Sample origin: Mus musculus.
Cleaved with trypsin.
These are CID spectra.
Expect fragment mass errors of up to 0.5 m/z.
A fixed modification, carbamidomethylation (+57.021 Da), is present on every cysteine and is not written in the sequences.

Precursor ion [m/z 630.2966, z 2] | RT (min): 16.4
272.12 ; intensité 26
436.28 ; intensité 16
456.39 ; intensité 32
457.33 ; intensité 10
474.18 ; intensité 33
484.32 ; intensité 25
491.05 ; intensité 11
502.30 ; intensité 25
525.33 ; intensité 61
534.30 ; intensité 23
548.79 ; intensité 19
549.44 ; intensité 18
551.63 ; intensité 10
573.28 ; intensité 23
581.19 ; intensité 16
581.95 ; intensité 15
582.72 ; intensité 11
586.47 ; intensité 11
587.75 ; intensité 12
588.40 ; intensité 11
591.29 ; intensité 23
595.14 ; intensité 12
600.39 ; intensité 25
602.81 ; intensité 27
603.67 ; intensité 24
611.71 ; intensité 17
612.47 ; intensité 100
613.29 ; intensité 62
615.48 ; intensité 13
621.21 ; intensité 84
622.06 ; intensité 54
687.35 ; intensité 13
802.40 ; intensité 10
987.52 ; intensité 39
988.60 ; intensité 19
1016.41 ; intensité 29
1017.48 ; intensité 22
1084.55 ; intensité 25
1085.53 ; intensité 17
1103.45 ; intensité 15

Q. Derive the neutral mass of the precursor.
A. Applying (m/z − 1.00728) × 2 yields 1258.579 Da.

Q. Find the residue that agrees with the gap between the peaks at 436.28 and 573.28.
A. Measured gap 137.00 versus residue mass 137.06: a match to histidine (H).

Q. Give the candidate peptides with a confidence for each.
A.
- SRGSNQGHSSSR - 99%

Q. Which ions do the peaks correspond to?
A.
* 436.28 = y4
* 456.39 = b9 2+
* 474.18 = a5
* 484.32 = b5-H2O
* 502.30 = b5
* 573.28 = y5
* 621.21 = precursor-H2O 2+
* 687.35 = b7
* 1016.41 = y10
* 1017.48 = y10 M+1

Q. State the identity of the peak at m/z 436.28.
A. The annotation at m/z 436.28 is y4, which stands for the last 4 residues (SSSR), charge 1+.

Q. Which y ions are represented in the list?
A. y4, y5 and y10.